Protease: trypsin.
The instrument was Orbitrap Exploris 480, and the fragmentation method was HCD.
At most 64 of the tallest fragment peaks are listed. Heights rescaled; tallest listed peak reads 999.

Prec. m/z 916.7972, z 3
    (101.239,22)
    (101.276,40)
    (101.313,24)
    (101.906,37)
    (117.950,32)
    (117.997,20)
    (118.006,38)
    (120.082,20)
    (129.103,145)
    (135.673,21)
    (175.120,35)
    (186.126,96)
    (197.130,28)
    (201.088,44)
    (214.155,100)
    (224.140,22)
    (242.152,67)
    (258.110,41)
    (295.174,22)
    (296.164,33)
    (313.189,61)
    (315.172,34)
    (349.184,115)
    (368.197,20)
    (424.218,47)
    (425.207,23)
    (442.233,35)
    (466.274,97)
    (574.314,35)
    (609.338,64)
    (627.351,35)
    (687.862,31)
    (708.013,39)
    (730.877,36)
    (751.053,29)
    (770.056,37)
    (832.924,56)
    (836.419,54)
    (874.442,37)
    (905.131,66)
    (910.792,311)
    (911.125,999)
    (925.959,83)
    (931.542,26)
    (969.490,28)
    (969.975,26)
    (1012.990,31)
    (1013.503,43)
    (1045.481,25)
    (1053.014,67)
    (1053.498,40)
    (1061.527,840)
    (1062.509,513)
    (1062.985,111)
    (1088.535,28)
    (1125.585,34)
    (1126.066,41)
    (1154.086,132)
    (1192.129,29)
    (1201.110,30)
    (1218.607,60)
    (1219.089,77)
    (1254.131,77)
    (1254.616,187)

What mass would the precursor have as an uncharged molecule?
From (m/z − 1.00728) × 3 we get 2747.370 Da.

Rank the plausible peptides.
1) QLAEGKPSSWGFSPETDIVRVDSSR 0.99

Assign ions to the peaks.
120.082 = F immonium, 175.120 = y1, 186.126 = int(GK), 201.088 = int(AE), 214.155 = a2, 224.140 = b2-H2O, 242.152 = b2, 258.110 = int(AEG), 295.174 = b3-H2O, 296.164 = b3-NH3, 313.189 = b3, 315.172 = int(EGK), 349.184 = y3, 424.218 = b4-H2O, 425.207 = b4-NH3, 442.233 = b4, 466.274 = y8^2, 574.314 = y10^2, 609.338 = b6-H2O, 627.351 = b6, 730.877 = y13^2, 832.924 = y15^2, 836.419 = y23^3, 910.792 = precursor-H2O^3, 911.125 = precursor-NH3^3, 925.959 = y16^2, 931.542 = y8, 969.490 = y17^2, 1012.990 = y18^2, 1053.014 = y19-NH3^2, 1061.527 = y19^2, 1125.585 = y20^2, 1154.086 = y21^2, 1218.607 = y22^2, 1254.131 = y23^2